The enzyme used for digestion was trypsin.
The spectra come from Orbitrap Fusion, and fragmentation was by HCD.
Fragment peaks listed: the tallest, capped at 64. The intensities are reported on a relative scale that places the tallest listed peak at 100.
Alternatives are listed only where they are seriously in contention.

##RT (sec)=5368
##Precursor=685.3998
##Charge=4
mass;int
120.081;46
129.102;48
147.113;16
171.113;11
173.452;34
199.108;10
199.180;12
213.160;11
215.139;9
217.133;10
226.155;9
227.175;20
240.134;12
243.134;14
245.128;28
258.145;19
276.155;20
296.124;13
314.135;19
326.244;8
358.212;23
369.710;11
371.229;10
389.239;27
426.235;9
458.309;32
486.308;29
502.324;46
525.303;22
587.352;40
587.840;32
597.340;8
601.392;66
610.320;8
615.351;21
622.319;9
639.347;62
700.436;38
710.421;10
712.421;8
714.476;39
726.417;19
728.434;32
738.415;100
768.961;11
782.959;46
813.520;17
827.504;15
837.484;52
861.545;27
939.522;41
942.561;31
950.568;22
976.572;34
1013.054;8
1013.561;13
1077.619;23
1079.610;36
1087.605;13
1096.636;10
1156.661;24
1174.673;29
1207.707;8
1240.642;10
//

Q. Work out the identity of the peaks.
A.
147.113: y1+ +K
276.155: y2+ +E
389.239: y3+ +L
502.324: y4+ +L
601.392: y5+ +V
714.476: y6+ +L
861.545: y7+ +F
976.572: y8+ +D
1077.619: y9+ +T
1174.673: y10+ +P
587.840: y10++
226.155: b2+ +KP
426.235: b4+ +EA
525.303: b5+ +V
639.347: b6+ +N
738.415: b7+ +V
369.710: b7++
837.484: b8+ +V
950.568: b9+ +L
1079.610: b10+ +E
1207.707: b11+ +K
726.417: b13++ +PF
782.959: b14++ +L
939.522: b17++ +PTD
1013.054: b18++ +F
129.102: y1-H2O+
258.145: y2-H2O+
371.229: y3-H2O+
1156.661: y10-H2O+
622.319: b6-NH3+
710.421: a7+
171.113: AV internal
199.108: PT internal
213.160: VL internal
215.139: LE-CO internal
217.133: PF-CO internal
243.134: LE internal
245.128: PF internal
296.124: PTD-H2O internal
314.135: PTD internal
326.244: LVL internal
358.212: PFL internal
486.308: KPFL internal
610.320: PEAVNV internal
120.081: immonium F
1013.561: b18++ M+1

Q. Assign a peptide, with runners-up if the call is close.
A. KPEAVNVVLEKPFLPTDFLVLLEK, very strong, 99%
Probably co-isolated: ILATVGPASDSVEILEGLIR (3+, m/z 685.06): b2+ 227.175, y4+ 458.309, y5+ 587.352, y6+ 700.436, y7+ 813.520, y8+ 942.561, b13+ 1240.642